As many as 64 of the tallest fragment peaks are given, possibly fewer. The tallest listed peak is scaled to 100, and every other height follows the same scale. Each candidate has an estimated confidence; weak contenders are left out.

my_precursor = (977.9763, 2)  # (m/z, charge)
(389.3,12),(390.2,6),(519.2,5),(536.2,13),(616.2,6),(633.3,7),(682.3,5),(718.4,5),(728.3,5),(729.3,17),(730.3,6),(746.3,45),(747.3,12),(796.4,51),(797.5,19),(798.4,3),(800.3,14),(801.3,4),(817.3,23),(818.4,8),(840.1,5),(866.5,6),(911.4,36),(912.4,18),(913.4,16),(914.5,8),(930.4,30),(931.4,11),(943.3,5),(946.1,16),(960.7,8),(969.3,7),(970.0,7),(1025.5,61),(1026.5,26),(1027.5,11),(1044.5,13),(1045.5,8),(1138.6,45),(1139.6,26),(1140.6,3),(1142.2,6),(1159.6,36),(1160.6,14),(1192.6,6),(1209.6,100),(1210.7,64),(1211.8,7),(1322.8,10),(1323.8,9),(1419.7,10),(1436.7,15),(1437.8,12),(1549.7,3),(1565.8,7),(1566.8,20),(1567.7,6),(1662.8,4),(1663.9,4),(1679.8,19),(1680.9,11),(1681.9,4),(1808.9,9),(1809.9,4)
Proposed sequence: M[Oxidation]ELENIALNDPYFIEK
Certainty: 99%
Mass error: -0.7 ppm
Intensity explained: 85%
Bond coverage: 13 of 15
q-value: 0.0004
Taxon: Escherichia coli
Order not fixed by the main ion series: M1-E2, P11-Y12
Labelled peaks: 389.3 y3, 536.2 y4, 796.4 y6, 911.4 y7, 1025.5 y8, 1138.6 y9, 1209.6 y10, 1322.8 y11, 1436.7 y12, 1565.8 y13, 840.1 y14++, 390.2 b3, 519.2 b4, 633.3 b5, 746.3 b6, 817.3 b7, 930.4 b8, 1044.5 b9, 1159.6 b10, 1419.7 b12, 1566.8 b13, 1679.8 b14, 1808.9 b15, 682.3 y5-NH3, 1192.6 y10-NH3, 616.2 b5-NH3, 728.3 b6-H2O, 729.3 b6-NH3, 800.3 b7-NH3, 1549.7 b13-NH3, 1662.8 b14-NH3, 718.4 a6, 730.3 b6-NH3 iso1, 747.3 b6 iso1, 797.5 y6 iso1, 801.3 b7-NH3 iso1, 818.4 b7 iso1, 931.4 b8 iso1, 1045.5 b9 iso1, 1139.6 y9 iso1, 1160.6 b10 iso1, 1210.7 y10 iso1, 1323.8 y11 iso1, 1437.8 y12 iso1, 1567.7 b13 iso1, 1663.9 b14-NH3 iso1, 1680.9 b14 iso1, 1809.9 b15 iso1

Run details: The sample material stems from Escherichia coli. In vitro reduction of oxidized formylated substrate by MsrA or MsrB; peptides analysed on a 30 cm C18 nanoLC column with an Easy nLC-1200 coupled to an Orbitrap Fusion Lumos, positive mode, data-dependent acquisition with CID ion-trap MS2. Proteins were proteolysed with trypsin. The peptide ions were fragmented by CID. MS2 resolution: low (0.5 m/z tolerance).